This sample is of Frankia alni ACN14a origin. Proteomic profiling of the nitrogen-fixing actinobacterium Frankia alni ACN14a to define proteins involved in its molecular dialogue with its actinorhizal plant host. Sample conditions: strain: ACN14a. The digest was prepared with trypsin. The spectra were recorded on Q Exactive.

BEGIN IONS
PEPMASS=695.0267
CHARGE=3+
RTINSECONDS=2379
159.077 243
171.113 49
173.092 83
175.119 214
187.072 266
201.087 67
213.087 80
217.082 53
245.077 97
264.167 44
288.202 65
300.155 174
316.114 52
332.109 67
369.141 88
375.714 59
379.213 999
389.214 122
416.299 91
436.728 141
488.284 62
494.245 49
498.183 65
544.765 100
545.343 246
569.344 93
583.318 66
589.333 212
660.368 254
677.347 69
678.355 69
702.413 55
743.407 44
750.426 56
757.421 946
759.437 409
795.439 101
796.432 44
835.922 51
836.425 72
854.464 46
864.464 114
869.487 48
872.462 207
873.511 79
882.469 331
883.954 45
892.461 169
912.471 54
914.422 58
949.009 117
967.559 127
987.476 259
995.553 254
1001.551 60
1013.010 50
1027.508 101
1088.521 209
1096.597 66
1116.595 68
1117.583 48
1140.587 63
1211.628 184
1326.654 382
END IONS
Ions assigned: [(159.077, "a2+"), (175.119, "y1+"), (187.072, "b2+"), (213.087, "internal DP"), (217.082, "internal ES"), (245.077, "internal DE"), (264.167, "y4-H2O++"), (288.202, "y2+"), (300.155, "b3+"), (332.109, "internal TDD"), (379.213, "y6++"), (389.214, "b7-H2O++"), (416.299, "y3+"), (436.728, "y7++"), (494.245, "y8++"), (544.765, "y9++"), (545.343, "y4+"), (569.344, "b5+"), (660.368, "y5+"), (757.421, "y6+"), (795.439, "b7+"), (835.922, "y14++"), (836.425, "y14++ isotope"), (864.464, "b8-H2O+"), (882.469, "b8+"), (883.954, "y15-NH3++"), (892.461, "y15++"), (949.009, "y16++"), (967.559, "a9+"), (987.476, "y8+"), (995.553, "b9+"), (1088.521, "y9+"), (1096.597, "b10+"), (1211.628, "b11+"), (1326.654, "b12+")]
Candidate sequences:
* DALIRPESLTDDPDEKLR, 99%
Modifications: none; Monoisotopic mass: 2082.0593 Da; Mass error: -0.5 ppm; Intensity explained: 74%; Cleavages seen: 15 of 17; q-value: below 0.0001; Species: Frankia alni; Order taken from the database: D1-A2, P6-E7